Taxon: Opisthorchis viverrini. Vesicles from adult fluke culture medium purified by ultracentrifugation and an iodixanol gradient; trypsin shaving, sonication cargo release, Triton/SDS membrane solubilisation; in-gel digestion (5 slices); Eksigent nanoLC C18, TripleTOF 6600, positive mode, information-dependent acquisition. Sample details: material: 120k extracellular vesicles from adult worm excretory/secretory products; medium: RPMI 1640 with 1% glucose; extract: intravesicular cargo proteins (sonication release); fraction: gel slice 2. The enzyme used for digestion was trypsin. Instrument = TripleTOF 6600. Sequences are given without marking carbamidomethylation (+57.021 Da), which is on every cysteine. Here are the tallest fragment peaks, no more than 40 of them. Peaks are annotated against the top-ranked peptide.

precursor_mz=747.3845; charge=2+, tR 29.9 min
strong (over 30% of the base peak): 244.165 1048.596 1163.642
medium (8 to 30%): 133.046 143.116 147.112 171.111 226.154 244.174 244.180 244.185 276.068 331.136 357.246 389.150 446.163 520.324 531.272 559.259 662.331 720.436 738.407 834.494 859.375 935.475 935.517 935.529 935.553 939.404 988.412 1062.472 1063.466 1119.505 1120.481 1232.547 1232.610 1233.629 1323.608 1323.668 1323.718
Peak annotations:
  244.17 y_2
  1163.64 y_10
  1048.60 y_9
  935.52 y_8
  834.49 y_7
  143.12 a_2
  357.25 y_3
  276.07 int(CD)
  389.15 int(ICD)
  738.41 precursor-H2O^2
  1232.61 b_11-H2O
  446.16 b_4
  147.11 y_1
  133.05 C(cam) immonium
  331.14 b_3
  520.32 y_4
  1233.63 b_11-NH3
  559.26 b_5
  662.33 y_11^2
  1119.51 b_10-H2O
  1323.67 y_11
  1120.48 b_10-NH3
  171.11 b_2
  226.15 y_2-H2O
  720.44 y_6
Rank 1: GICDLTNSIYIPK
Reliability: 99%
Modified residues: only the fixed ones | Molecular formula: C66H108N16O21S | Calculated monoisotopic mass: 1492.7596 Da | Precursor error: -3.4 ppm | Bond coverage: 10 of 12 | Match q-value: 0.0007 | From protein: H(+)-transporting two-sector ATPase (T265_07348, A0A075ABU7) | Position in protein: 69-81 | Species: Opisthorchis viverrini